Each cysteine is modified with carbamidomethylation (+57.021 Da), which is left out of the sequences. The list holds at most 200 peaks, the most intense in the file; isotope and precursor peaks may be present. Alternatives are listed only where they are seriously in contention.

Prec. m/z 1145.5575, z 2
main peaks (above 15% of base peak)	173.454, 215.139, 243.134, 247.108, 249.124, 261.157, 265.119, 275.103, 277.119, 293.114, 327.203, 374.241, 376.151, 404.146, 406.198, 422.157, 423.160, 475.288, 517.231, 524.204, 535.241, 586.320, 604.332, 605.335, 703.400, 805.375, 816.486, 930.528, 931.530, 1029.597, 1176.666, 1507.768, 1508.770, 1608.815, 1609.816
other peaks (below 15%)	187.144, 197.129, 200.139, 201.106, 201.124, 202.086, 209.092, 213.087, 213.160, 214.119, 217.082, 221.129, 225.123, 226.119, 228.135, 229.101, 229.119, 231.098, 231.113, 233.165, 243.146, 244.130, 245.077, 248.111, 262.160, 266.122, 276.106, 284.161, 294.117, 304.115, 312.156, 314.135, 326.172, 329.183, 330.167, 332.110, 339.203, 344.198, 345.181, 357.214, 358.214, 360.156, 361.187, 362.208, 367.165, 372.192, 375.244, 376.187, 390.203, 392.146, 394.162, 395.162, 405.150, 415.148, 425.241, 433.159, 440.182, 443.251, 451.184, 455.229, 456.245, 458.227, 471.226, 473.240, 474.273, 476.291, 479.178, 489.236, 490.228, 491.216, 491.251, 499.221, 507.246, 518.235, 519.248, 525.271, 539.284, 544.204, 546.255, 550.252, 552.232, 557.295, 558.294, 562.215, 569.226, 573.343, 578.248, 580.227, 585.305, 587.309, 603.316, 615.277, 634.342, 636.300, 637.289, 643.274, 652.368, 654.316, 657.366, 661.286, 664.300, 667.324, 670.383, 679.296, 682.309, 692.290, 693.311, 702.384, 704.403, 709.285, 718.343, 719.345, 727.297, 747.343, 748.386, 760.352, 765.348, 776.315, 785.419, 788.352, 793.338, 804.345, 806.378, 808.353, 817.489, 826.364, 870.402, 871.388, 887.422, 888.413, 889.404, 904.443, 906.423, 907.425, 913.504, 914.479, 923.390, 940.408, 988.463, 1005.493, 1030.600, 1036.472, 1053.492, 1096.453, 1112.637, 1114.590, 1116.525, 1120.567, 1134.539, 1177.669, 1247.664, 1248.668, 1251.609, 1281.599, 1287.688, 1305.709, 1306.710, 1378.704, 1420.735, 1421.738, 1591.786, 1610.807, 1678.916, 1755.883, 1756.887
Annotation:
261.157: y2
374.241: y3
475.288: y4
604.332: y5
703.400: y6
816.486: y7
930.528: y8
1029.597: y9
1176.666: y10
1305.709: y11
1420.735: y12
1507.768: y13
1608.815: y14
1755.883: y15
293.114: b2
422.157: b3
535.241: b4
682.309: b5
243.146: y2-H2O
244.130: y2-NH3
357.214: y3-NH3
586.320: y5-H2O
587.309: y5-NH3
913.504: y8-NH3
1287.688: y11-H2O
1591.786: y14-NH3
275.103: b2-H2O
404.146: b3-H2O
517.231: b4-H2O
664.300: b5-H2O
765.348: b6-H2O
1096.453: b9-H2O
265.119: a2
394.162: a3
507.246: a4
654.316: a5
187.144: internal TL-CO
197.129: internal TL-H2O
200.139: internal NL-CO
201.124: internal VE-CO
213.087: internal ET-H2O
213.160: internal LV
214.119: internal VN
215.139: internal TL
217.082: internal DE-CO
221.129: internal FT-CO
225.123: internal EL-H2O
228.135: internal NL
229.119: internal VE
231.098: internal ET
231.113: internal FT-H2O
243.134: internal EL
245.077: internal DE
249.124: internal FT
277.119: internal EF
304.115: internal TSD
312.156: internal VET-H2O
327.203: internal VNL
329.183: internal TLN
330.167: internal VET
332.110: internal SDE
344.198: internal LFT-H2O
361.187: internal FVN
362.208: internal LFT
372.192: internal ELF-H2O
376.187: internal EFV
390.203: internal ELF
392.146: internal DEF
406.198: internal YEL
433.159: internal TSDE
443.251: internal LVET
451.184: internal FTSD
456.245: internal NLVE
458.227: internal ETLN
474.273: internal FVNL
479.178: internal SDEF
490.228: internal EFVN
491.216: internal DEFV
491.251: internal ELFT
262.160: y2 isotope
266.122: a2 isotope
276.106: b2-H2O isotope
294.117: b2 isotope
375.244: y3 isotope
405.150: b3-H2O isotope
423.160: b3 isotope
476.291: y4 isotope
518.235: b4-H2O isotope
605.335: y5 isotope
704.403: y6 isotope
817.489: y7 isotope
931.530: y8 isotope
1030.600: y9 isotope
1177.669: y10 isotope
1306.710: y11 isotope
1421.738: y12 isotope
1508.770: y13 isotope
1609.816: y14 isotope
1610.807: y14 2nd isotope
1756.887: y15 isotope
Candidate: EYELFTSDEFVNLVETLNK - firm
Modifications: none
Matched intensity: 70%
Cleavages seen: 16 of 18
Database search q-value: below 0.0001
From protein: Metal-dependent carboxypeptidase (taq, D5RE17)
Location: 49-67
Species: Fusobacterium nucleatum
Neutral mass: 2289.100 Da
Order taken from the database: E1-Y2, N18-K19

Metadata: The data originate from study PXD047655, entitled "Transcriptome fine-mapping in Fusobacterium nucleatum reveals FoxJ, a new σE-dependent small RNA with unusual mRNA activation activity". Organism(s): Fusobacterium nucleatum subsp. nucleatum ATCC 23726. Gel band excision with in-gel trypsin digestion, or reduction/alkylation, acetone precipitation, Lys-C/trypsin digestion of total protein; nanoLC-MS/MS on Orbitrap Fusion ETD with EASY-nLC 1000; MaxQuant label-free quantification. Conditions of this sample: strain: ATCC 23726; material: cells; genome: NZ_CP028109.1. Peptides were produced with trypsin as the protease. Instrument: Orbitrap Fusion (fragmentation by HCD).